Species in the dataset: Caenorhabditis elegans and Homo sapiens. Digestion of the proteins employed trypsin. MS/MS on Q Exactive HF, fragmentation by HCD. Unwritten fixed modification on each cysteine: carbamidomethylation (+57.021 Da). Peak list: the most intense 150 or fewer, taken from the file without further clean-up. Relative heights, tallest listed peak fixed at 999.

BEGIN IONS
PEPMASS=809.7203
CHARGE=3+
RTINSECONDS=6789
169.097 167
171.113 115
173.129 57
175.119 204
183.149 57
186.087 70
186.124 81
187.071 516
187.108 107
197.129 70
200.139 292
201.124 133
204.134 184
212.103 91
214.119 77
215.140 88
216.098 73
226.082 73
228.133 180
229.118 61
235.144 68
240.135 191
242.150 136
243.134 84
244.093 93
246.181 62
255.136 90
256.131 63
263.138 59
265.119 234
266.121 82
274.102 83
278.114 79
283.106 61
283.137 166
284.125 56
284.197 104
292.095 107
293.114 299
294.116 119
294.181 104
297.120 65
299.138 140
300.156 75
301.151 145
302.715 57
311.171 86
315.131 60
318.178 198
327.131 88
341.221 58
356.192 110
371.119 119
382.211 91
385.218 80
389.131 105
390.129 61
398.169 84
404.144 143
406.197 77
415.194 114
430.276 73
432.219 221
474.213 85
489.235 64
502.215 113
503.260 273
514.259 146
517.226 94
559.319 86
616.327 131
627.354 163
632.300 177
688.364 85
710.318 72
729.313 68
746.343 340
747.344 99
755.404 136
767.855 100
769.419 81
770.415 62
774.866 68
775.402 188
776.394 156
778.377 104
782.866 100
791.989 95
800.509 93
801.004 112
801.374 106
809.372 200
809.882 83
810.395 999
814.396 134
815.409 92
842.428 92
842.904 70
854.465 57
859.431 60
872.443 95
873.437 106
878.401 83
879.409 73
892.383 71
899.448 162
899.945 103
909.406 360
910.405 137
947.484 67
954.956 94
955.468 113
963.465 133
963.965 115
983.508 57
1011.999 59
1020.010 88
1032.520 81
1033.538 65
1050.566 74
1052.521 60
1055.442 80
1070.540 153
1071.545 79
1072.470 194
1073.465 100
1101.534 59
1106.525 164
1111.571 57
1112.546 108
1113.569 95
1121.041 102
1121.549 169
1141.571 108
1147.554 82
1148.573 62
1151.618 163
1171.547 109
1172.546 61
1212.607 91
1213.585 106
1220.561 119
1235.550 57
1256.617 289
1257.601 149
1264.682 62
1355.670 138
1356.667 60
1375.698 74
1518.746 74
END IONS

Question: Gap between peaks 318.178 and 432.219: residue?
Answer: The residue matching the gap of 114.041 is asparagine (N), residue mass 114.043.

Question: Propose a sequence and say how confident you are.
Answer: {"GESDLQLERIDVYYNEANNGK": "near certain, 99%"}

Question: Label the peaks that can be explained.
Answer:
y(2) 204.13
y(3) 318.18
y(4) 432.22
y(5) 503.26
y(6) 632.30
y(7) 746.34
y(8) 909.41
y(9) 1072.47
y(10) 1171.55
y(13)++ 778.38
y(14)++ 842.90
y(15)++ 899.45
y(16)++ 963.47
y(17)++ 1020.01
y(19)++ 1121.04
b(2) 187.07
b(3) 274.10
b(4) 389.13
b(5) 502.22
b(10) 1141.57
b(11) 1256.62
b(12) 1355.67
b(13) 1518.75
y(2)-H2O 186.12
y(2)-NH3 187.11
y(3)-NH3 301.15
y(4)-NH3 415.19
y(7)-NH3 729.31
y(8)-NH3 892.38
y(9)-NH3 1055.44
y(16)-NH3++ 954.96
y(19)-NH3++ 1112.55
b(4)-H2O 371.12
internal NEA-H2O 297.12
internal NEA 315.13
internal RID 385.22
internal ERID 514.26
y(7) 13C 747.34
y(15)++ 13C 899.95
y(8) 13C 910.41
y(16)++ 13C 963.97
y(9) 13C 1073.47
y(19)++ 13C 1121.55
y(10) 13C 1172.55
b(12) 13C 1356.67

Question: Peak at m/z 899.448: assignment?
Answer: The ion observed at m/z 899.448 is y(15)++. It represents the last 15 residues (LERIDVYYNEANNGK), charge 2+.